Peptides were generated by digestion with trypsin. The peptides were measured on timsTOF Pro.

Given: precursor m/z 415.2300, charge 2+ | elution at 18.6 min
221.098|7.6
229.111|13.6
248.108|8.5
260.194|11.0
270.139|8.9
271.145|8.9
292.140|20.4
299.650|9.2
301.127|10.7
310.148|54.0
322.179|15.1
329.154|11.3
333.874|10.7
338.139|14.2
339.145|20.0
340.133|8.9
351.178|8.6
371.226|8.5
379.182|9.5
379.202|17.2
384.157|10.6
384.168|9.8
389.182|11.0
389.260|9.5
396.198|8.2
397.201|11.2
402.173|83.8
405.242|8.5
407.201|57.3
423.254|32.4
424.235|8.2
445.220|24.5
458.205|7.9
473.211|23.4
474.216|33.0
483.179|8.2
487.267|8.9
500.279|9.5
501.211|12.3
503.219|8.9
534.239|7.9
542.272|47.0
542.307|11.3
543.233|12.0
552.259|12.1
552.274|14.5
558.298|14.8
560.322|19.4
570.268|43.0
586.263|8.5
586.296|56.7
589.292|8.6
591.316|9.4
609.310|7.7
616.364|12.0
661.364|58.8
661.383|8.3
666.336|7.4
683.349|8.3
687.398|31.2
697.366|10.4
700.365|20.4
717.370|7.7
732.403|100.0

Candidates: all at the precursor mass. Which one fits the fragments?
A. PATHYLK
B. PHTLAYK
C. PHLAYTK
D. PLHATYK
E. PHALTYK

Pick A, PATHYLK. b and y ion matches: 9 for A, 2 for B, 2 for C, 2 for D and 2 for E.

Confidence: very high
Annotated peaks: 260.194 y2; 270.139 b3; 292.140 int. ATH-H2O; 310.148 int. ATH; 322.179 y5-H2O++; 384.168 int. THY-H2O; 402.173 int. THY; 407.201 b4; 423.254 y3; 473.211 int. ATHY; 542.272 a5; 542.307 y4-H2O; 552.259 b5-H2O; 560.322 y4; 570.268 b5; 661.364 y5; 683.349 b6; 732.403 y6